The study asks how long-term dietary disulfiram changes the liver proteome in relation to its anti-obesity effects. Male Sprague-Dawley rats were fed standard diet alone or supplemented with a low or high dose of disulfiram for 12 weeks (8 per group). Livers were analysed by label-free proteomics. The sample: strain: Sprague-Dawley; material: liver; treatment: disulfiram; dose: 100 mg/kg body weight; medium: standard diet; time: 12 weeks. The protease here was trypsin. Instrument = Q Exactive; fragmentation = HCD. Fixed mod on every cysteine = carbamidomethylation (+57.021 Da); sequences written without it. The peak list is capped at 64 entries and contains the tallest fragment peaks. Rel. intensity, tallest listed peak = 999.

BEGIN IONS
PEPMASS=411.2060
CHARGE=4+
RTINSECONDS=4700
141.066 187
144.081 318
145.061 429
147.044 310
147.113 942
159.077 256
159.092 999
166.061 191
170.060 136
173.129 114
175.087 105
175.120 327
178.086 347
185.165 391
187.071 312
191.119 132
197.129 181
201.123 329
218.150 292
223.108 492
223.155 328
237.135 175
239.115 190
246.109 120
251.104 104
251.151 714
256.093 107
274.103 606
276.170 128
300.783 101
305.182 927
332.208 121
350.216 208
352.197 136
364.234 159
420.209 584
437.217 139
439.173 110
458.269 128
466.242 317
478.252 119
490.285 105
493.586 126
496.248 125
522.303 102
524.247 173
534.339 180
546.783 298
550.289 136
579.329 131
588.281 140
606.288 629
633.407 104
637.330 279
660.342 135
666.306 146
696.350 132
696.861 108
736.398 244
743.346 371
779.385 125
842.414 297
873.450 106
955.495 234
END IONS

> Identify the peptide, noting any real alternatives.
YSGELHLVHWN(deam)SAK [0.99]

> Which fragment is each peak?
141.07 internal-SA-H2O, 145.06 internal-SG, 147.11 y1, 159.08 internal-SA, 159.09 W immonium, 187.07 internal-GE, 201.12 y2-NH3, 218.15 y2, 223.11 a2, 223.16 internal-LH-CO, 237.14 internal-VH, 251.10 b2, 251.15 internal-LH, 256.09 internal-SGE-H2O, 274.10 internal-SGE, 305.18 y3, 350.22 internal-HLV, 364.23 internal-LHL, 420.21 y4, 437.22 internal-GELH, 439.17 internal-HWN(deam), 478.25 y8++, 493.59 y13+++, 546.78 y9++, 588.28 y5-H2O, 606.29 y5, 696.35 y12++, 743.35 y6, 842.41 y7, 955.50 y8